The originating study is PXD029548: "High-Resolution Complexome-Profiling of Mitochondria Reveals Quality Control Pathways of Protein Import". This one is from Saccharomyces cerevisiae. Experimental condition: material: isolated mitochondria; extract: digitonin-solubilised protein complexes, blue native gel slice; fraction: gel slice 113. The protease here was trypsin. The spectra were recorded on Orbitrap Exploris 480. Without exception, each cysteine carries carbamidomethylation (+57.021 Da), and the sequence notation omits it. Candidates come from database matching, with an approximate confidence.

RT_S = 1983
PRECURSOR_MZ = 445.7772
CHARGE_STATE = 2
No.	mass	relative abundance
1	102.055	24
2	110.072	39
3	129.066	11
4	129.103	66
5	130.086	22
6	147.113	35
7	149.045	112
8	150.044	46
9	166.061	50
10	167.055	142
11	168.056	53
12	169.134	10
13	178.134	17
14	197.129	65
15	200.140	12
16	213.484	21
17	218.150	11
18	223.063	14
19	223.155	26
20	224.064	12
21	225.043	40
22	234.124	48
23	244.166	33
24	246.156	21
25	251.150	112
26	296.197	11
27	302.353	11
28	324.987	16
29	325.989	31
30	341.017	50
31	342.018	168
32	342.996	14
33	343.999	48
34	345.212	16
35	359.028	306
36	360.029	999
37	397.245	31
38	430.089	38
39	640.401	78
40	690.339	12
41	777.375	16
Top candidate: LHPVVTPK (90%)
Modifications: none; Chemical formula: C42H71N11O10; Calculated monoisotopic mass: 889.5385 Da; Explained intensity: 15%; Protein: ATP synthase subunit e, mitochondrial (TIM11, P81449); Position in protein: 56-63
Assigned peaks:
147.113	y1+
244.166	y2+
345.212	y3+
640.401	y6+
251.150	b2+
129.103	y1-H2O+
130.086	y1-NH3+
223.155	a2+
110.072	H immonium